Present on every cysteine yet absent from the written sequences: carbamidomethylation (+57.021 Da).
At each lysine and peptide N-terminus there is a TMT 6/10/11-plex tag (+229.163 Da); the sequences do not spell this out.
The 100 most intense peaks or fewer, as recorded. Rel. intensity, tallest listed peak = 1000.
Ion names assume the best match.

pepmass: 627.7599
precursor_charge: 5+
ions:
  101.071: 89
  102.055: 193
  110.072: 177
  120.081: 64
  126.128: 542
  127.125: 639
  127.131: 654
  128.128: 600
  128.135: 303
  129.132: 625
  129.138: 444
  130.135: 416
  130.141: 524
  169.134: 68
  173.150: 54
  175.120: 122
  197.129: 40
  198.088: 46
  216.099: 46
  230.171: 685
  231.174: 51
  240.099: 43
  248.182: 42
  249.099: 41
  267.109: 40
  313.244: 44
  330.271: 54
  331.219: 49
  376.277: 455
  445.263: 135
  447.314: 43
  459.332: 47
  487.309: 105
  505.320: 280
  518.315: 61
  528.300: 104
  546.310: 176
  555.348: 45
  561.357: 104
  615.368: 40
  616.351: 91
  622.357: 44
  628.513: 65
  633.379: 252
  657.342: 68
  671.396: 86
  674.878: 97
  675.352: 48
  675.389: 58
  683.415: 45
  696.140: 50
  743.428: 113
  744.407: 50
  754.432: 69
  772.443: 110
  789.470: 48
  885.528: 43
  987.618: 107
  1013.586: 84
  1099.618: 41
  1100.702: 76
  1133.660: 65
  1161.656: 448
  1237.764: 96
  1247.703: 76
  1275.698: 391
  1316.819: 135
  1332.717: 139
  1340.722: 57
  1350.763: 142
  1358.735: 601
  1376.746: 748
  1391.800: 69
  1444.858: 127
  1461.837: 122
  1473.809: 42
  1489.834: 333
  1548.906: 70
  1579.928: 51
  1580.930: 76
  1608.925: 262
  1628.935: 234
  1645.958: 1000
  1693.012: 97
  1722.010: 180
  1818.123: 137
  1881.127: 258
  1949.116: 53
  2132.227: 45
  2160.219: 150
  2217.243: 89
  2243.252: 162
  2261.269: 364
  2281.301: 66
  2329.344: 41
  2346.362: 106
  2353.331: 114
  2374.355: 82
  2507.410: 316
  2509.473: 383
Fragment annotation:
mz,ion
376.277,y1 +K
505.320,y2 +E
633.379,y3 +Q
1548.906,y9
1645.958,y10 +P
331.219,b1 +T
445.263,b2 +N
546.310,b3 +T
675.352,b4 +E
1161.656,b6 +EK
1275.698,b7 +N
1376.746,b8 +T
1489.834,b9 +L
2160.219,b13
2261.269,b14 +T
754.432,b14^3+
2374.355,b15 +I
487.309,y2-H2O
615.368,y3-H2O
616.351,y3-NH3
743.428,y4-H2O
744.407,y4-NH3
1444.858,y8-NH3
1628.935,y10-NH3
528.300,b3-H2O
657.342,b4-H2O
1358.735,b8-H2O
2243.252,b14-H2O
518.315,a3
1133.660,a6
1247.703,a7
1461.837,a9
2132.227,a13
2346.362,a15
198.088,internal-NT-H2O
216.099,internal-NT
671.396,internal-PSKE
675.389,internal-SKET
772.443,internal-PSKET
885.528,internal-PSKETI
101.071,Q immonium
102.055,E immonium
230.171,cleaved tag
126.128,reporter
127.125,reporter
127.131,reporter
128.128,reporter
128.135,reporter
129.132,reporter
129.138,reporter
130.135,reporter
130.141,reporter
231.174,cleaved tag iso1
ID: TNTEEKNTLPSKETIQQEK
How sure: secure
PTMs: only the fixed ones
Chemical formula: C124[13C]16H236N30[15N]4O45
Theoretical neutral mass: 3133.7642 Da
Share of listed intensity explained: 75%
Source protein: Thymosin beta-15A (TMSB15A, P0CG34)
Location: 21-39
Neutral mass: 3133.763 Da

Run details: Source organism: Homo sapiens. Sample conditions: strain: iPSC line with NKX2-1 GFP and SFTPC tdTomato reporters; material: iPSC-derived alveolar epithelial type 2 cells; genotype: doxycycline-inducible KRAS G12D in AAVS1; extract: whole proteome; tmt mix: doxycycline vs vehicle. Enzyme used for proteolysis: trypsin. Recorded on Q Exactive HF-X. Note that fragments of known charge are reported as if singly charged.